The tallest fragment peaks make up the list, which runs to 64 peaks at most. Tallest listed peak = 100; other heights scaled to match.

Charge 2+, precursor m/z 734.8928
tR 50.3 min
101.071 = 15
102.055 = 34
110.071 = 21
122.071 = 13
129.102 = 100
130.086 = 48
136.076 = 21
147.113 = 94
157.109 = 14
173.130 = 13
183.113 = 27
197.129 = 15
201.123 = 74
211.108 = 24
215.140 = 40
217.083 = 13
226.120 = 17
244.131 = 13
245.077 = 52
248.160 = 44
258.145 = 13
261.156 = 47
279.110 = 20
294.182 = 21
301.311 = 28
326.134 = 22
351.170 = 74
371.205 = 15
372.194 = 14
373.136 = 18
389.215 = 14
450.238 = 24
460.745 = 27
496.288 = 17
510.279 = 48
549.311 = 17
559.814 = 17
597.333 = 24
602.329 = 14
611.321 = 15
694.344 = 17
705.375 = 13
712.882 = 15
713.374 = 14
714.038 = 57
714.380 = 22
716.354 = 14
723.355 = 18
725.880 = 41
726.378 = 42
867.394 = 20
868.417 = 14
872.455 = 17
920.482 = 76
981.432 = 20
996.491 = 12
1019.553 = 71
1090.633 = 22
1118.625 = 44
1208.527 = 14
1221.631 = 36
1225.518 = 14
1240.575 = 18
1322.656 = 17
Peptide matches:
  RPLETPPEVVCTK: 99%
Formula: C64H109N17O20S
Calculated monoisotopic mass: 1467.7755 Da
Mass error: -3.1 ppm
Matched intensity: 49%
Species: Mus musculus
Measured neutral mass: 1467.771 Da
Stretches of unproven order: R1-E4, P6-E8
Ions assigned:
147.113 → y1 +K
248.160 → y2 +T
351.170 → y3 +C
450.238 → y4 +V
549.311 → y5 +V
872.455 → y8 +PPE
496.288 → b4
597.333 → b5 +T
920.482 → b8 +PPE
460.745 → b8^2
1019.553 → b9 +V
510.279 → b9^2
1118.625 → b10 +V
559.814 → b10^2
1221.631 → b11 +C
611.321 → b11^2
129.102 → y1-H2O
130.086 → y1-NH3
1090.633 → a10
726.378 → p-NH3^2
102.055 → immonium E

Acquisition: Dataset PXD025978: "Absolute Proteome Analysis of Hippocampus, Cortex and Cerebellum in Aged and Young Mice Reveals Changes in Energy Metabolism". The biological material was derived from Mus musculus. Experimental condition: strain: C57BL/10J; extract: SDS lysate, MED FASP LysC and trypsin digest. Protein digestion was performed with trypsin. Spectra from Q Exactive HF, fragmentation method HCD.